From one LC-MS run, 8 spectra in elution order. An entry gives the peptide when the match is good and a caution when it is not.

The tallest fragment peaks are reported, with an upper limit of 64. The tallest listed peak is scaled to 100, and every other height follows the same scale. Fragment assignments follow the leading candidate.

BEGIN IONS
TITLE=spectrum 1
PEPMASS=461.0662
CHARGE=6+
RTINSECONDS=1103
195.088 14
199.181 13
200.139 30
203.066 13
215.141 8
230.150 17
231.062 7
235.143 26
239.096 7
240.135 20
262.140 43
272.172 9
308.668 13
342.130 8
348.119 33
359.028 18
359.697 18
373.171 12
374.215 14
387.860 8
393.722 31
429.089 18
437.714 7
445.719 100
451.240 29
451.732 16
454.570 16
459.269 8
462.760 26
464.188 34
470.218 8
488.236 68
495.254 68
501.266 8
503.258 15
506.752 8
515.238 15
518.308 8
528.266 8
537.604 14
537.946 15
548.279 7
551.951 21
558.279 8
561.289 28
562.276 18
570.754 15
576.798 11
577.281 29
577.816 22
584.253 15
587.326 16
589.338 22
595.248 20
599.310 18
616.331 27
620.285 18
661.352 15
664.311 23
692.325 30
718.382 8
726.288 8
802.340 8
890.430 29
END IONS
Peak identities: none
Interpretation: unidentified

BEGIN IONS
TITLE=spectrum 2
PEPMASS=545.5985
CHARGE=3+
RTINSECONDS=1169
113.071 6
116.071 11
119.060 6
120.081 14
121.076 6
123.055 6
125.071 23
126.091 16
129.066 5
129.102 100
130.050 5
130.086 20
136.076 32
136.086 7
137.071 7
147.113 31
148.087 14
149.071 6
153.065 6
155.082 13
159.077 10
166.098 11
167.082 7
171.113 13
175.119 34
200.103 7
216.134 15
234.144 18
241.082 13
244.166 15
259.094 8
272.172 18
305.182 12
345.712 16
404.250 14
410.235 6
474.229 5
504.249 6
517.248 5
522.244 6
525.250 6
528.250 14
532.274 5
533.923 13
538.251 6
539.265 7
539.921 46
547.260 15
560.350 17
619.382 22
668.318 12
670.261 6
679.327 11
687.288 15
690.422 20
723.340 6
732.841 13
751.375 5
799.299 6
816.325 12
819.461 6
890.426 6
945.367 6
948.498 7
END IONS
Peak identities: 129.10 [y_1-H2O] | 130.09 [y_1-NH3] | 147.11 [y_1] | 171.11 [b_1] | 216.13 [y_2-H2O] | 234.14 [y_2] | 305.18 [y_3] | 345.71 [y_7(2+)] | 404.25 [y_4] | 410.24 [y_8(2+)] | 539.92 [parent-NH3(3+)] | 619.38 [y_6] | 668.32 [y_12(2+)] | 670.26 [b_5-NH3] | 687.29 [b_5] | 690.42 [y_7] | 732.84 [y_13(2+)] | 799.30 [b_6-NH3] | 816.33 [b_6] | 819.46 [y_8] | 945.37 [b_7] | 948.50 [y_9]
Interpretation: (ac)-KEEEEEEASKVASK [90%]
Share of listed intensity explained: 49%
Bonds covered: 10 of 13
Organism: Homo sapiens

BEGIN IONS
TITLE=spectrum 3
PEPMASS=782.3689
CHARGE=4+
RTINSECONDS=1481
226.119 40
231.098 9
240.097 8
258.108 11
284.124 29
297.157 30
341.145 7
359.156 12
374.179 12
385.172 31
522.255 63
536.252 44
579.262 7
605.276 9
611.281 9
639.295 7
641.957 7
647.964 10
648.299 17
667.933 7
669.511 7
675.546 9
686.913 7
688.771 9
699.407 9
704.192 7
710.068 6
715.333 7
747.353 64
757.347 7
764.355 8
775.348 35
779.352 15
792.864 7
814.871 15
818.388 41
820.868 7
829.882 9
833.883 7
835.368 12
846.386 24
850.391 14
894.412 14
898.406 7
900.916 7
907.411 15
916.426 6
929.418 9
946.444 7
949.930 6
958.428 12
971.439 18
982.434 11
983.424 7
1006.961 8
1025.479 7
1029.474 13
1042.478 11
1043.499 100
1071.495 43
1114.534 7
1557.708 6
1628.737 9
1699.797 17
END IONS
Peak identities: none
Interpretation: no confident match

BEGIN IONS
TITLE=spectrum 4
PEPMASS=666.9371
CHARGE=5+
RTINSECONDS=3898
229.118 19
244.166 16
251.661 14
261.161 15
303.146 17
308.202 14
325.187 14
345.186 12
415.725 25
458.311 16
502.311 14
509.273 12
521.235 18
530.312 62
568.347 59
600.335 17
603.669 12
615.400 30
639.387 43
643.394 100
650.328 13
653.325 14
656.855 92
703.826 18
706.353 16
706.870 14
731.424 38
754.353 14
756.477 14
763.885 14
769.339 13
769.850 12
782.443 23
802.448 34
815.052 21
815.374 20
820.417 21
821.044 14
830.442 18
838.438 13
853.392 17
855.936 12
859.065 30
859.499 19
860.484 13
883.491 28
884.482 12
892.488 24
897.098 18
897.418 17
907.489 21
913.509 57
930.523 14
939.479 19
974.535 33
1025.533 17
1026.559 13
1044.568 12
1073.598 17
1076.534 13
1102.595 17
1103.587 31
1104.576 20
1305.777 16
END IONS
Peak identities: 303.15 [b_2-NH3] | 502.31 [a_4] | 509.27 [y_5] | 530.31 [b_4] | 615.40 [a_5] | 643.39 [b_5] | 653.33 [y_13(2+)] | 754.35 [y_15(2+)] | 756.48 [b_6] | 820.42 [y_8-H2O] | 838.44 [y_8] | 855.94 [b_13(2+)] | 859.07 [y_23(3+)] | 939.48 [y_9] | 1076.53 [y_10]
Interpretation: YRPLILDQW(diox)QHVELSDGTAHTITDAYAGK [35%]; alternatively anything else [65%]

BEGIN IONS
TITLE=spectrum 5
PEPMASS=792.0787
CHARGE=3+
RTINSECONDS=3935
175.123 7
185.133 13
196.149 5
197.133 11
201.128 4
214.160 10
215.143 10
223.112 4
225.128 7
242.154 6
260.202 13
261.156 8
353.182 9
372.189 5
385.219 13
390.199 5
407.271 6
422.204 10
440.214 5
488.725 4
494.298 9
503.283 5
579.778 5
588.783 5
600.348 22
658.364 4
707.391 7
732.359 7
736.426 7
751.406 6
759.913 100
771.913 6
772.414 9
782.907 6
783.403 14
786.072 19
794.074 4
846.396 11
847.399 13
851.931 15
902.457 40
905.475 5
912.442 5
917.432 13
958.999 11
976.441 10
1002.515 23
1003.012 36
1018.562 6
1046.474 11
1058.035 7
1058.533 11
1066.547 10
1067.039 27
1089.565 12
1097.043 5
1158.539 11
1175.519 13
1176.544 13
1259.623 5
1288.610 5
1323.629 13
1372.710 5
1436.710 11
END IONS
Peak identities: 225.13 [b_2-NH3] | 242.15 [b_2] | 353.18 [b_3-NH3] | 440.21 [b_4-NH3] | 600.35 [y_11(2+)] | 707.39 [y_13(2+)] | 771.91 [y_14(2+)] | 772.41 [y_14(2+) isotope] | 786.07 [parent-NH3(3+)] | 851.93 [y_15(2+)] | 902.46 [y_16(2+)] | 959.00 [y_17(2+)] | 1002.52 [y_18(2+)] | 1003.01 [y_18(2+) isotope] | 1058.04 [y_19-NH3(2+)] | 1058.53 [y_19-NH3(2+) isotope] | 1066.55 [y_19(2+)] | 1067.04 [y_19(2+) isotope]
Interpretation: QIQSLTC(cam)EVDGLRGTNEALLR as its M+1 isotope [80%]; alternatively anything else [20%]

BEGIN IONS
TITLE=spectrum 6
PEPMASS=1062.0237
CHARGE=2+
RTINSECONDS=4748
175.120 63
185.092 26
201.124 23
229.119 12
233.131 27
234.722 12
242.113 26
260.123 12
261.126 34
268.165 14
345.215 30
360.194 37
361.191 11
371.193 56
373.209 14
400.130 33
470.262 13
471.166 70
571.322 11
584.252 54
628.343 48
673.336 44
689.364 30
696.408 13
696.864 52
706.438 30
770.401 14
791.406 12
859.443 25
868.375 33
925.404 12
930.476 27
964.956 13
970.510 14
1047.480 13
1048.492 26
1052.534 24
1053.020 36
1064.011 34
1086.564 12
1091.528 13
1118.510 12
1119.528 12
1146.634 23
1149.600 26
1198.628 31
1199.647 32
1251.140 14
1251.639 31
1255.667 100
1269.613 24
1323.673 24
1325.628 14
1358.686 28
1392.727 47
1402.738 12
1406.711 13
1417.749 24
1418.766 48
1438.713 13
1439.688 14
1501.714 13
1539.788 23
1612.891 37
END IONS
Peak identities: 175.12 [y_1] | 371.19 [int(GEAL)] | 400.13 [b_3] | 471.17 [b_4] | 584.25 [b_5] | 628.34 [y_13(2+)] | 696.86 [y_14(2+)] | 770.40 [y_15(2+)] | 868.38 [b_7] | 925.40 [b_8] | 1053.02 [parent-H2O(2+)] | 1198.63 [y_12] | 1255.67 [y_13] | 1392.73 [y_14] | 1539.79 [y_15]
Interpretation: C(cam)Q(-nh3)QALFHGPGEALALTEAAR [20%]; alternatively C(cam)QQ(-nh3)ALFHGPGEALALTEAAR [20%]; alternatively anything else [60%]
These differ only in where the modification sits.

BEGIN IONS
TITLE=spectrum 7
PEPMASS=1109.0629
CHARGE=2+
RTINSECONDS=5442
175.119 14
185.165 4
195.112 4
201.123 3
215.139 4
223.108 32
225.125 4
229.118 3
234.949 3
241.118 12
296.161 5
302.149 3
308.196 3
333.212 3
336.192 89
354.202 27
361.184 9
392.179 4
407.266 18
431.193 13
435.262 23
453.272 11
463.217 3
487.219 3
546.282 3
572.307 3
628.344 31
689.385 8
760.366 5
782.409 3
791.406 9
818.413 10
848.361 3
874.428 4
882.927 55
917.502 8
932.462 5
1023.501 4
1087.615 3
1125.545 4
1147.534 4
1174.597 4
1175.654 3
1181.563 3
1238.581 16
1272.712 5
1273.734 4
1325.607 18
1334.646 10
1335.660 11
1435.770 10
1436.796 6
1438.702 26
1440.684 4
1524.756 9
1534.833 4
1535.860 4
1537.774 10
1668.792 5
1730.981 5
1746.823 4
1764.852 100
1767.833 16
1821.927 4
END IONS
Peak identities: 201.12 [int(VE-CO)] | 223.11 [b_2-H2O] | 229.12 [int(VE)] | 241.12 [b_2] | 302.15 [int(PGF)] | 333.21 [y_3] | 336.19 [b_3-H2O] | 354.20 [b_3] | 407.27 [int(PLVP)] | 431.19 [int(PGFE)] | 435.26 [b_4-H2O] | 453.27 [b_4] | 689.39 [y_7] | 818.41 [y_8] | 874.43 [y_17-NH3(2+)] | 882.93 [y_17(2+)] | 917.50 [y_9] | 932.46 [y_18(2+)] | 1087.62 [y_11] | 1334.65 [y_13] | 1335.66 [y_13 isotope] | 1746.82 [y_17-H2O] | 1764.85 [y_17]
Interpretation: (ac)-TPLVPGFEC(cam)SGIVEALGDSVK [40%]; alternatively anything else [60%]

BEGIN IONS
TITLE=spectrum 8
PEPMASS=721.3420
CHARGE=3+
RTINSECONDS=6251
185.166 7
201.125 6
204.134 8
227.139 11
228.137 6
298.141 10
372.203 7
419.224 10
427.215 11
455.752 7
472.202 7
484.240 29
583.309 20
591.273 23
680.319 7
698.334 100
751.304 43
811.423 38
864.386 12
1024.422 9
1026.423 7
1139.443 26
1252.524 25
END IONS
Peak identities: 204.13 [y_2] | 227.14 [b_2] | 419.22 [y_4] | 427.22 [b_4] | 484.24 [b_5] | 583.31 [b_6] | 591.27 [y_6] | 680.32 [b_7-H2O] | 698.33 [b_7] | 751.30 [y_7] | 811.42 [b_8] | 864.39 [y_8] | 1024.42 [y_9] | 1139.44 [y_10] | 1252.52 [y_11]
Interpretation: (+26)-ISAEGVDIVLDC(cam)LC(cam)GDNTGK [90%]
Share of listed intensity explained: 87%
Bonds covered: 14 of 19

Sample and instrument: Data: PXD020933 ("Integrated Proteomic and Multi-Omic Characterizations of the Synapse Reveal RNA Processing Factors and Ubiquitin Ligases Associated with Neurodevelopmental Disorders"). Species listed for the study: Homo sapiens and Mus musculus. The study maps the composition of the excitatory synapse by proteomics of postsynaptic density (PSD) preparations from human iPSC-derived induced neurons and third-trimester fetal human cortex. It also maps the interactors of the neurodevelopmental disorder proteins CUL3 and DDX3X by immunoprecipitation from adult mouse cortex, with IgG as control. Recorded for this sample: strain: hiPSC-derived induced neurons; material: induced neurons; time: 3 weeks; extract: postsynaptic density fraction. The digest was prepared with trypsin. Fragmentation by HCD; spectra measured on Q Exactive.